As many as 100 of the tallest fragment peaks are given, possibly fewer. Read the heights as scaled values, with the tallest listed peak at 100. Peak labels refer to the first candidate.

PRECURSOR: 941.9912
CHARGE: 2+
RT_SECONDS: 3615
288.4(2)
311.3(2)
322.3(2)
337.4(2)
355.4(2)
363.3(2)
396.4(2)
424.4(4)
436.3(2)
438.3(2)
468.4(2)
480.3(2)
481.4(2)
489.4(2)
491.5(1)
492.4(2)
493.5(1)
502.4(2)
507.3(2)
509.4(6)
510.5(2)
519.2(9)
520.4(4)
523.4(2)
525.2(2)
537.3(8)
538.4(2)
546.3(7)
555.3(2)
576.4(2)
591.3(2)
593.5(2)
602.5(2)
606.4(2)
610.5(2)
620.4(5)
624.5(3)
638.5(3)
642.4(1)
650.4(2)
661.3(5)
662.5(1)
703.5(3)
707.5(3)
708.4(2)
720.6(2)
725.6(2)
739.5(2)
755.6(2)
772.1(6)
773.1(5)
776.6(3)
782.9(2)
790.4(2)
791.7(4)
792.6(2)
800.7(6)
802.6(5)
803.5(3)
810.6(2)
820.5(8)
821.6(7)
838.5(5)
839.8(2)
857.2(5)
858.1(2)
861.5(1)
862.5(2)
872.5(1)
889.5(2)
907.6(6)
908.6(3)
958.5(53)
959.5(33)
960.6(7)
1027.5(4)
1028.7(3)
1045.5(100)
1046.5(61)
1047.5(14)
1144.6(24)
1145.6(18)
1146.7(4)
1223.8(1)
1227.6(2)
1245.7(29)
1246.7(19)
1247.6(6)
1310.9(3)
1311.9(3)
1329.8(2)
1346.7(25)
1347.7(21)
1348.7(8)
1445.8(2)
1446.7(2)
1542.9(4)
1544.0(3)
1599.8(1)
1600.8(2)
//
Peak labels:
y9	1045.5
y9 M+1	1046.5
y8	958.5
y8 M+1	959.5
y11	1245.7
y12	1346.7
y10	1144.6
y12 M+1	1347.7
y11 M+1	1246.7
y10 M+1	1145.6
b6-H2O	519.2
b9-H2O	820.5
b6	537.3
y4	546.3
a6	509.4
b10-H2O	907.6
b7-H2O	620.4
b9	838.5
y5	661.3
y16++	857.2
y9-H2O	1027.5
y14	1542.9
b7	638.5
y14 M+1	1544.0
y2	288.4
a9	810.6
b8	739.5
a7	610.5
b6 M+1	538.4
y6	790.4
y7	861.5
Interpretation: LGIGPVTTVSPAEDEELR
Conf.: 99%
Lower-ranked matches: -
Molecular formula: C81H135N21O30
Intensity explained: 72%
Backbone bonds with an ion: 12 of 17
Order taken from the database: L1-G2, I3-G4, P5-V6, L17-R18

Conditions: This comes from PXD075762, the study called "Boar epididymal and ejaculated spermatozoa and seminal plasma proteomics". Source species: Sus scrofa domesticus. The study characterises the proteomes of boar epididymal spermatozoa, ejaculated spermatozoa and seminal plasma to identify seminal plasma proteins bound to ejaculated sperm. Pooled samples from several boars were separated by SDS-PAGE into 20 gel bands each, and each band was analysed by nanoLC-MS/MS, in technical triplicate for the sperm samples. Sample details: strain: Pietrain; material: epididymal spermatozoa; health: mature fertile; fraction: gel band 14; extract: SDS extraction, SDS-PAGE in-gel tryptic digest. The digestion used trypsin. Fragmentation by CID; spectra measured on LTQ Orbitrap Velos. MS2 resolution: low (0.5 m/z tolerance).